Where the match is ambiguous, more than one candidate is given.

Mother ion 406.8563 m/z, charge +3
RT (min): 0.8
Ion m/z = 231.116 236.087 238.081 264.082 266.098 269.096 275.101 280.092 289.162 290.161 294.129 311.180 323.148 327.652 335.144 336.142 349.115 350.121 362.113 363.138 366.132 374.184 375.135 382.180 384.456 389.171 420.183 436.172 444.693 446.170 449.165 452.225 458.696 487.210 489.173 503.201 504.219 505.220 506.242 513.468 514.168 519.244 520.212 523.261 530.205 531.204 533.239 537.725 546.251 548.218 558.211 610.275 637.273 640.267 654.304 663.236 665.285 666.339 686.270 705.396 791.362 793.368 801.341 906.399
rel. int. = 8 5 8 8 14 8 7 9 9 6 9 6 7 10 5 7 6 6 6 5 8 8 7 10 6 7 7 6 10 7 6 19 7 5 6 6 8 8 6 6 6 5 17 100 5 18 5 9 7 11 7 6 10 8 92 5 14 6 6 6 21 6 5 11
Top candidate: QGQNHMAYNR
Conf.: 90%
Elemental formula: C49H75N19O16S
Cleavages seen: 5 of 9
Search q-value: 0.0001
Order taken from the database: Q1-N4, N9-R10
Marked peaks: 289.162 -> y2 | 452.225 -> y3 | 523.261 -> y4 | 654.304 -> y5 | 327.652 -> y5^2 | 791.362 -> y6 | 637.273 -> y5-NH3 | 444.693 -> y7-NH3^2 | 548.218 -> b5-NH3

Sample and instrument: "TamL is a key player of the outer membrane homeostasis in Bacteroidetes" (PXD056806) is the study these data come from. The biological material was derived from Flavobacterium johnsoniae. Conditions of this sample: medium: CYE medium. Digested with trypsin. The experiment used timsTOF Pro as its mass spectrometer.